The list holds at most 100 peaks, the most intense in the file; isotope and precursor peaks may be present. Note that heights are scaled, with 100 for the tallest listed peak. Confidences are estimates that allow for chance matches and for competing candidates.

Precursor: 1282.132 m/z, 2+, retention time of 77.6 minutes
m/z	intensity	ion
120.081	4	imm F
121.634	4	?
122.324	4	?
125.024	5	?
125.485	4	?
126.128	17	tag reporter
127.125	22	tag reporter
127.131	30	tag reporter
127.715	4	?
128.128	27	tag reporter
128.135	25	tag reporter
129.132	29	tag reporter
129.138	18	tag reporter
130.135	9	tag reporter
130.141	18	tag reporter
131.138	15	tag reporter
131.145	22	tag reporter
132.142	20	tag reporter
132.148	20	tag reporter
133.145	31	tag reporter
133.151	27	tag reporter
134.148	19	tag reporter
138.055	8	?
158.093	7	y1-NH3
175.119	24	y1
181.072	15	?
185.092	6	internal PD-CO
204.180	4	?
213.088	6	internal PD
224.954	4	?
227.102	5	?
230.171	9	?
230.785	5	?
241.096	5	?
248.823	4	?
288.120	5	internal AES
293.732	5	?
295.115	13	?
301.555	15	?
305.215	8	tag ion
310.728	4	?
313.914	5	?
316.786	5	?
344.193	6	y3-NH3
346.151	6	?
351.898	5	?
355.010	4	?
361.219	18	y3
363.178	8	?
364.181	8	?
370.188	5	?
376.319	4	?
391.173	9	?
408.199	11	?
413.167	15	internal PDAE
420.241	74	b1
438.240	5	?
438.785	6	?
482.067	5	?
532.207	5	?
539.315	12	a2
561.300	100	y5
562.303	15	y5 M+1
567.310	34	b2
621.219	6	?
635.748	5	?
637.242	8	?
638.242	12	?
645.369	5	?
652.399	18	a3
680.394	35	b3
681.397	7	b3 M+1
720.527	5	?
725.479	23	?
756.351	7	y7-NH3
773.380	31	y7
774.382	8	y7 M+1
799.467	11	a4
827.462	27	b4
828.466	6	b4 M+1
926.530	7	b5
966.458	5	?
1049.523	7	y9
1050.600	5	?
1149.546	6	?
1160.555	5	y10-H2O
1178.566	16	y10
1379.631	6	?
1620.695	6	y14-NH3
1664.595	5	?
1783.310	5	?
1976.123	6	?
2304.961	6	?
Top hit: [+304.2071]-DFLFVNTEDEYIPDAESVR
Assignment confidence: 99%
Mods: a TMTpro tag on the N-terminus
Bonds covered: 11 of 18
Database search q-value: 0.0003
Protein: ubiquitinyl hydrolase 1 (Usp31, D3ZU27)
Location: 562-580
Species: Rattus norvegicus

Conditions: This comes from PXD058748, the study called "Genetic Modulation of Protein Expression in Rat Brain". Material from Rattus norvegicus was analysed. Conditions of this sample: material: whole brain. Digestion was done with trypsin. Setup: Orbitrap Fusion, HCD.